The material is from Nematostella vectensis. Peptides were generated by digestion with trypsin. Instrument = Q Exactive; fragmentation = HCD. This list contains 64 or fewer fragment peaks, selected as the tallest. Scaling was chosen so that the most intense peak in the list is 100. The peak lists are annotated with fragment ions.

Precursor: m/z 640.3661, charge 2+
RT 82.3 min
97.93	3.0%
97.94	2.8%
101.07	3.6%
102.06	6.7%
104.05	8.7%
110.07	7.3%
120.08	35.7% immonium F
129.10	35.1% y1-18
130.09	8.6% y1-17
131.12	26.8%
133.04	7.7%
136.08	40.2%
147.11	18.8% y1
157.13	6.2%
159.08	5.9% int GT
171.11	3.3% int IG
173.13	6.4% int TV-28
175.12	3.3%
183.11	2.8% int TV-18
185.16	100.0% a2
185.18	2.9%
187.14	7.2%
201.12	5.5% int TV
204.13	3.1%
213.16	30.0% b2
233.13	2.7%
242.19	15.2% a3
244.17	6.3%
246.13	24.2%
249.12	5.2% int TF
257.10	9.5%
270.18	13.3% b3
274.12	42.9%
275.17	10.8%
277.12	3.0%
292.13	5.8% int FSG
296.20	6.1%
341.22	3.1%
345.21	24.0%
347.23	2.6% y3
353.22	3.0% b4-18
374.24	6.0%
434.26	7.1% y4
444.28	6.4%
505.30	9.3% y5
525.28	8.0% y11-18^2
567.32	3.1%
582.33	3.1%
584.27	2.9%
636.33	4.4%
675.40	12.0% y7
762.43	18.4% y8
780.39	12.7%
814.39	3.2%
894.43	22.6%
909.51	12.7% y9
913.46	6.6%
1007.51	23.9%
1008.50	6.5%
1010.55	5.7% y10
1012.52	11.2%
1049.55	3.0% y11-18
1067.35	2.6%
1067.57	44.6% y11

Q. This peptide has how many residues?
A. Number of residues: 13.

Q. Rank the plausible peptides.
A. VIGTFSGIASTVK (99%)
Probable co-eluting peptide: LC[Carbamidomethyl]LNGSFDVAGK (2+, m/z 640.82): 204.13 (y2), 274.12 (b2), 275.17 (y3), 374.24 (y4), 780.39 (y8), 894.43 (y9), 1007.51 (y10)